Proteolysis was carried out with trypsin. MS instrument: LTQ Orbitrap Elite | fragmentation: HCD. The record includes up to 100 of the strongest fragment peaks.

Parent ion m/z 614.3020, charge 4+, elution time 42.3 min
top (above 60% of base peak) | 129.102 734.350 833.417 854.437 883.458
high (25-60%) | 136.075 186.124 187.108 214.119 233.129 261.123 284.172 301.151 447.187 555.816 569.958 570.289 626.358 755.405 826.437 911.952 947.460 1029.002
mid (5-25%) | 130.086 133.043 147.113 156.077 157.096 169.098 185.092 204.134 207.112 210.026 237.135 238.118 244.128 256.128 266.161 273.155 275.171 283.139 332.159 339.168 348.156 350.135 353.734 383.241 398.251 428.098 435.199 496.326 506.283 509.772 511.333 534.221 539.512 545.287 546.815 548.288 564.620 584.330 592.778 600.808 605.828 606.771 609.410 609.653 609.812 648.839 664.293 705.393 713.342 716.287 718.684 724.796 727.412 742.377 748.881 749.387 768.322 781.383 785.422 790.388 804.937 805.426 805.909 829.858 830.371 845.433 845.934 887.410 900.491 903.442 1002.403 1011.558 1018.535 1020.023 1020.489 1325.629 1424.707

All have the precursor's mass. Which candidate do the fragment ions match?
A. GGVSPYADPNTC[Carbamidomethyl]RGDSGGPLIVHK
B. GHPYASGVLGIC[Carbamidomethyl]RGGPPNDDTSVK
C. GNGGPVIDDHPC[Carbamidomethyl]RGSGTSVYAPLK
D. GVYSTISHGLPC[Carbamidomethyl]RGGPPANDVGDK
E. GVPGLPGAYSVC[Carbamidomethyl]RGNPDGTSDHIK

Selected: A, GGVSPYADPNTC[Carbamidomethyl]RGDSGGPLIVHK. Compare the matched b and y ions: 16 for A, 2 for B, 1 for C, 2 for D and 3 for E.

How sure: firm
Fragment matches:
- 147.113: y1 +K
- 284.172: y2 +H
- 383.241: y3 +V
- 496.326: y4 +I
- 609.410: y5 +L
- 353.734: y6^2 +P
- 748.881: y14^2
- 805.909: y15^2 +N
- 854.437: y16^2 +P
- 569.958: y16^3
- 911.952: y17^2 +D
- 947.460: y18^2 +A
- 1029.002: y19^2 +Y
- 718.684: y20^3 +P
- 214.119: b3 +GGV
- 301.151: b4 +S
- 129.102: y1-18
- 130.086: y1-17
- 266.161: y2-18
- 845.433: y16-18^2
- 903.442: y17-17^2
- 1020.489: y19-17^2
- 283.139: b4-18
- 186.124: a3
- 273.155: a4
- 244.128: int. GVS
- 332.159: int. PYA
- 348.156: int. SPY
- 350.135: int. YAD
- 447.187: int. PYAD
- 133.043: imm. C(cam)
- 136.075: imm. Y
- 570.289: y16^3 iso1
- 749.387: y14^2 iso1
- 845.934: y16-18^2 iso1